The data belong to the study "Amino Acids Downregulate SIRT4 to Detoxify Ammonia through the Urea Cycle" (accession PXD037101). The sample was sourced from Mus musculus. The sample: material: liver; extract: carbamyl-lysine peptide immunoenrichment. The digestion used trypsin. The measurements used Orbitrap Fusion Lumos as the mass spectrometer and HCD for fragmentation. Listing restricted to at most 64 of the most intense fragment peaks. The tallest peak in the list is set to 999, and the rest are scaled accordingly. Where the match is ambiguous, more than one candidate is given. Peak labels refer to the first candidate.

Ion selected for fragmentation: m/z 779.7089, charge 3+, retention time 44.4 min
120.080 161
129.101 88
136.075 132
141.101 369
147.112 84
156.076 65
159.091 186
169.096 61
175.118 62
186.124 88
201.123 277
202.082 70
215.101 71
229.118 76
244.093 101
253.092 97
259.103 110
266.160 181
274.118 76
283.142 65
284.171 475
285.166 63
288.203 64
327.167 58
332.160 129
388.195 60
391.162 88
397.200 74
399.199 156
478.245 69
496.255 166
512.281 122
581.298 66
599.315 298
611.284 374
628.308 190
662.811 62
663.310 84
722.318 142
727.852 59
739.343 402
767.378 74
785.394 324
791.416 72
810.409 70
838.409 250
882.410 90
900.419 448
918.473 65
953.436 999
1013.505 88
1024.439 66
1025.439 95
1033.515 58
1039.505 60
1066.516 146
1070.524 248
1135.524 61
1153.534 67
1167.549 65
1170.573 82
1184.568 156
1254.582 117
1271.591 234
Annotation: y1 147.11 | y2 284.17 | y3 399.20 | y4 512.28 | y5 599.32 | y6 785.39 | y7 900.42 | y8 1013.51 | y9 1070.52 | y10 1184.57 | y11 1271.59 | b1 186.12 | b3 496.26 | b4 611.28 | b5 739.34 | b6 838.41 | b7 953.44 | b8 1066.52 | b11^2 662.81 | y1-18 129.10 | y2-18 266.16 | y5-18 581.30 | y6-18 767.38 | y7-18 882.41 | y10-17 1167.55 | y11-17 1254.58 | b2-17 332.16 | b3-18 478.25 | b5-17 722.32 | a6 810.41 | IS internal 201.12 | SN internal 202.08 | VD internal 215.10 | DI internal 229.12 | DQ internal 244.09 | DH internal 253.09 | SNG internal 259.10 | WS internal 274.12 | FDQ internal 391.16 | imm F 120.08 | imm Y 136.08 | imm W 159.09 | b11^2 iso1 663.31
Potential peptides:
1. [+57.0215]-KYFDQVDISNGLDWSLDHK - low, 50%
2. K[+57.0215]YFDQVDISNGLDWSLDHK - low, 40%
From protein: Regucalcin (Rgn, Q64374)
Organism: Mus musculus
Observed mass: 2336.105 Da